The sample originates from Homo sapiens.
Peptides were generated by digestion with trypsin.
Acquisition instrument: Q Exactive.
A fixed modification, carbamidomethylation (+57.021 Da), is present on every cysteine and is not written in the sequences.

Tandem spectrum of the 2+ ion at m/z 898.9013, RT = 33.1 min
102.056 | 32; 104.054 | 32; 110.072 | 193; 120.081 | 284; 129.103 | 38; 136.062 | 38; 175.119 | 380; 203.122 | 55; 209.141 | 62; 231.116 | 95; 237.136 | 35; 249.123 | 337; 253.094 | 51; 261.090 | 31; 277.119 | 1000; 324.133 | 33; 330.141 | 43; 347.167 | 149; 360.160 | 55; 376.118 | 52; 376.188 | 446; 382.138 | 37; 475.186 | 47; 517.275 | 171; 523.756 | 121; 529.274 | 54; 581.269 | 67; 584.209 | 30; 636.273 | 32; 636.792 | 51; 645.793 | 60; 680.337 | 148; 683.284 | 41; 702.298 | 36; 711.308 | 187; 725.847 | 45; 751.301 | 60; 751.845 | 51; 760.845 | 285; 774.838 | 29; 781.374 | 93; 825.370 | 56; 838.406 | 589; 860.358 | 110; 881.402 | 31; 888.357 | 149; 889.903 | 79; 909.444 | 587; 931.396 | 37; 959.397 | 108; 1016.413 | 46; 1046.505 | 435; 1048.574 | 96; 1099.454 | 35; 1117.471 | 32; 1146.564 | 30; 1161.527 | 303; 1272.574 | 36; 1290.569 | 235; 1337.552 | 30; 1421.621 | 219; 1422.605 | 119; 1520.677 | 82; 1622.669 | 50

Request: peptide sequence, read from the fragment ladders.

The precursor is at m/z 898.9013, its charge is 2+, and its neutral mass is 1795.788 Da.

Starting from water plus a proton (19.018), the y series reads from the C-terminus:
y1 175.119: +156.101 = R
y3 347.167: +172.048 = a gap that could be D + G
y5 517.275: +170.108 = a gap that could be A + V, or G + L/I
y6 680.337: +163.062 = Y
y7 781.374: +101.037 = T
y8 838.406: +57.032 = G
y9 909.444: +71.038 = A
y10 1046.505: +137.061 = H
y11 1161.527: +115.022 = D
y12 1290.569: +129.042 = E
y13 1421.621: +131.052 = M
y14 1520.677: +99.056 = V
From the end of the y ladder to the whole peptide (MH+): 276.12 = a gap that could be E + F

In the b series, reading runs from the N-terminus and begins at a proton (1.007):
b2 277.119: +276.112 = a gap that could be E + F
b3 376.188: +99.069 = V
b5 636.273: +260.085 = a gap that could be E + M
b6 751.301: +115.028 = D
b7 888.357: +137.056 = H
b8 959.397: +71.040 = A
b9 1016.413: +57.016 = G
b10 1117.471: +101.058 = T
b12 1337.552: +220.081 = a gap that could be G + Y
b? 1622.669: +285.117 = a gap, left open
Difference between MH+ less water and the last b ion: 156.12 = R

The complement of y 517.275 lies 57.02 from b 1337.552: G
The complement of y 347.167 lies 113.08 from b 1337.552: L/I

Putting the steps together: {276.112}VMEDHAGTYGL{172.048}R. This is not a full sequence. L = Leu or Ile.

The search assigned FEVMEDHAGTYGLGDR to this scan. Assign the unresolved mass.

- FE: calculated 276.111, observed 276.112
- GD: calculated 172.048, observed 172.048
Peptide mass: 1795.784 Da (calculated).

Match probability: 99%
Identified fragments: 175.119 (y1); 347.167 (y3); 517.275 (y5); 680.337 (y6); 781.374 (y7); 838.406 (y8); 909.444 (y9); 1046.505 (y10); 523.756 (y10^2); 1161.527 (y11); 581.269 (y11^2); 1290.569 (y12); 645.793 (y12^2); 1421.621 (y13); 711.308 (y13^2); 1520.677 (y14); 760.845 (y14^2); 825.370 (y15^2); 277.119 (b2); 376.188 (b3); 636.273 (b5); 751.301 (b6); 888.357 (b7); 959.397 (b8); 1016.413 (b9); 1117.471 (b10); 1337.552 (b12); 1622.669 (b15); 330.141 (y3-NH3); 1272.574 (y12-H2O); 636.792 (y12-H2O^2); 702.298 (y13-H2O^2); 751.845 (y14-H2O^2); 1099.454 (b10-H2O); 249.123 (a2); 860.358 (a7); 931.396 (a8); 889.903 (parent-H2O^2); 203.122 (internal-VM-CO); 231.116 (internal-VM); 253.094 (internal-DH); 261.090 (internal-ME); 324.133 (internal-DHA); 360.160 (internal-EVM); 376.118 (internal-MED); 382.138 (internal-EDH); 475.186 (internal-VMED); 102.056 (imm(E)); 104.054 (imm(M)); 110.072 (imm(H)); 120.081 (imm(F))